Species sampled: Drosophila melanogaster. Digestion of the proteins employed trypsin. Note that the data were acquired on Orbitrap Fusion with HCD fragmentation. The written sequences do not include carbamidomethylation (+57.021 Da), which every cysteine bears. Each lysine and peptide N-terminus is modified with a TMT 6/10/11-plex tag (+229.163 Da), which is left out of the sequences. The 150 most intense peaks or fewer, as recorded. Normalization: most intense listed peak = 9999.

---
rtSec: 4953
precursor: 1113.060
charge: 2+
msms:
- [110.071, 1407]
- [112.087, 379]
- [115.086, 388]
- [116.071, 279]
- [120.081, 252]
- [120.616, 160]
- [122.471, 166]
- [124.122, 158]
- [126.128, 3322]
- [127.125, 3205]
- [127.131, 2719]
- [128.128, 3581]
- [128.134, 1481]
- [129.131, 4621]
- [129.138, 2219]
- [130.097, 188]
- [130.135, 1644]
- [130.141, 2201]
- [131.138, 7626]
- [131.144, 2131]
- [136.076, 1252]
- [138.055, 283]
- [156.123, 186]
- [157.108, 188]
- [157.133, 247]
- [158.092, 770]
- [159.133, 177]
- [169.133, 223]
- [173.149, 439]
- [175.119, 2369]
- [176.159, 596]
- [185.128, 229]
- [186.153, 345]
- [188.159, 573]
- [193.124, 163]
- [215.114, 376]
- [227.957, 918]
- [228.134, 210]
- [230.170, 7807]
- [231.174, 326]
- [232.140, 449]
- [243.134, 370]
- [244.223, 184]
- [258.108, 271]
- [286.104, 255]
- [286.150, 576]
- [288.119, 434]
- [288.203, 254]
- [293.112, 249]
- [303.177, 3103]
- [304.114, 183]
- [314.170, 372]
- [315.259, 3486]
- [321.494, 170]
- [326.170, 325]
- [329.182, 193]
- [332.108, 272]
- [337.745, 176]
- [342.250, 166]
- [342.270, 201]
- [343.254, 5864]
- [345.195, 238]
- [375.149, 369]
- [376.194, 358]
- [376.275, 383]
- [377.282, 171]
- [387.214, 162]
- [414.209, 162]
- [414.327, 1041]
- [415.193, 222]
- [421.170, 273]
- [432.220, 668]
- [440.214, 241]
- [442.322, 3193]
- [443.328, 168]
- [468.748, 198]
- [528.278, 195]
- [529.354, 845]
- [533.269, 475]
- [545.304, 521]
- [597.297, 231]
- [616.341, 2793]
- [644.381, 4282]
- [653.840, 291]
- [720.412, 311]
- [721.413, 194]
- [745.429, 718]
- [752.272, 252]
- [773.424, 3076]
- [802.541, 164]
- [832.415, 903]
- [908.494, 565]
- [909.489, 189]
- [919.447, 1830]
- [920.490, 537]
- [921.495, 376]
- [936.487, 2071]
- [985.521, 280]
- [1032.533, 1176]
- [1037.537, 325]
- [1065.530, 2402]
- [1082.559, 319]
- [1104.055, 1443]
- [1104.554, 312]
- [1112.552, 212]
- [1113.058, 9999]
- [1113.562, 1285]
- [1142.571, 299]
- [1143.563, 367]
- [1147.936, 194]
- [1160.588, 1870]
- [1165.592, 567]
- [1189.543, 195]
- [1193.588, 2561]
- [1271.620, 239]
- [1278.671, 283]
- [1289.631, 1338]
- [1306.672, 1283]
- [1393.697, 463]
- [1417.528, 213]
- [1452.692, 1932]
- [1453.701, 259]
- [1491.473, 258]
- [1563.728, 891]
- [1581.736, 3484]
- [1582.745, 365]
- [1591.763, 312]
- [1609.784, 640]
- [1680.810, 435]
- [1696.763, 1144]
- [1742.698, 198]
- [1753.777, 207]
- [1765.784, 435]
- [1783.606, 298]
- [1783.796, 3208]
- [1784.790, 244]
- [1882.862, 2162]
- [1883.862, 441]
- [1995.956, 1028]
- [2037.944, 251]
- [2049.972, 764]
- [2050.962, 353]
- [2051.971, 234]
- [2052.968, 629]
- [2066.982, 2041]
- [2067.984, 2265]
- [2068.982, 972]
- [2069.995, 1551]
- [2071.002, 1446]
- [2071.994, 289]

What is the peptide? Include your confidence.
{"LVSDEYEQLSSEALEAGR": "99%"}

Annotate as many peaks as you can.
112.087	imm. R-17
126.128	reporter
127.125	reporter
127.131	reporter
128.128	reporter
128.134	reporter
129.131	reporter
129.138	reporter
130.135	reporter
130.141	reporter
131.138	reporter
131.144	reporter
136.076	imm. Y
157.108	y1-18
157.133	internal AL-28
158.092	y1-17
175.119	y1
185.128	internal AL
215.114	y2-17
230.170	cleaved tag
231.174	cleaved tag+i
232.140	y2
243.134	internal LE
258.108	internal EQ
286.104	internal SSE-18
286.150	y3-17
288.119	internal SEA
293.112	internal EY
303.177	y3
304.114	internal SSE
314.170	internal EAL
315.259	a1
329.182	internal QLS
332.108	internal SDE
343.254	b1
375.149	internal SSEA
414.209	y4-18
414.327	a2
415.193	y4-17
421.170	internal YEQ
432.220	y4
442.322	b2
443.328	b2+i
528.278	y5-17
529.354	b3
545.304	y5
616.341	y6
644.381	b4
745.429	a5
773.424	b5
832.415	y8
908.494	a6
909.489	a6+i
919.447	y9
936.487	b6
1032.533	y10
1037.537	a7
1065.530	b7
1104.055	p-18(2+)
1104.554	p-18(2+)+i
1113.058	p(2+)
1113.562	p(2+)+i
1142.571	y11-18
1143.563	y11-17
1160.588	y11
1165.592	a8
1193.588	b8
1271.620	y12-18
1278.671	a9
1289.631	y12
1306.672	b9
1393.697	b10
1452.692	y13
1453.701	y13+i
1563.728	y14-18
1581.736	y14
1582.745	y14+i
1591.763	b12-18
1609.784	b12
1680.810	b13
1696.763	y15
1765.784	y16-18
1783.796	y16
1784.790	y16+i
1882.862	y17
1883.862	y17+i

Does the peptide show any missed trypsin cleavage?
No.